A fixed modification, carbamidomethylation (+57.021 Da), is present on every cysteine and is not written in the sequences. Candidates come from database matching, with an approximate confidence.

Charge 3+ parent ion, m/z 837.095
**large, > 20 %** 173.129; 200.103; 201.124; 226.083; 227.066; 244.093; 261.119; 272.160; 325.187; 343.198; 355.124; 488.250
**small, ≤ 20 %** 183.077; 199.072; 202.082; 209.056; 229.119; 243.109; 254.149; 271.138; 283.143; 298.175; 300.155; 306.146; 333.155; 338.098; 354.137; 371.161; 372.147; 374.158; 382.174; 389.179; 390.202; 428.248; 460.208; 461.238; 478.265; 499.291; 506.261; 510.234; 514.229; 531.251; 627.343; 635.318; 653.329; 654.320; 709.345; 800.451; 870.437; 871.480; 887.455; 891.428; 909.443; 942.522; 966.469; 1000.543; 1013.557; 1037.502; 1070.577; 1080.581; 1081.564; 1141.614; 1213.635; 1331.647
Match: SLAAYFGQAGAAAAGTTIKDIAAQNQ
Probability correct: 0.99
Theoretical neutral mass: 2508.2609 Da
Bonds covered: 13 of 25
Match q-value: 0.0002
Protein match: Riboflavin synthase (BJF96_g8478, A0A2J8BTT7)
Location: 200-225
Measured neutral mass: 2508.263 Da
Identified fragments: a2 at 173.129, int QA at 200.103, b2 at 201.124, int DI at 229.119, y2-H2O at 243.109, y2-NH3 at 244.093, b3-H2O at 254.149, y2 at 261.119, int AAQ at 271.138, b3 at 272.160, int DIA at 300.155, int AAY at 306.146, b4-H2O at 325.187, int FGQ at 333.155, b4 at 343.198, y3-NH3 at 372.147, int AYF at 382.174, y3 at 389.179, int KDIA at 428.248, a5 at 478.265, b5-H2O at 488.250, b5 at 506.261, y5-NH3 at 514.229, y5 at 531.251, b6-H2O at 635.318, b6 at 653.329, y8-NH3 at 870.437, y8 at 887.455, b9-H2O at 891.428, b9 at 909.443, b10 at 966.469, y9 at 1000.543, b11 at 1037.502

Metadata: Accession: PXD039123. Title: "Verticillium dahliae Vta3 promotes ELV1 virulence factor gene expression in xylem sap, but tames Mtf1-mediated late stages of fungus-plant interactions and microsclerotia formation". Biological source: Verticillium dahliae JR2. Recorded for this sample: strain: JR2; material: mycelium; medium: potato dextrose medium; time: 5 days growth; extract: GFP-Trap pull-down eluate. Proteins were cut into peptides with trypsin. Spectra from Q Exactive HF. Where isotope peaks gave a fragment's charge, it was converted to its singly charged m/z.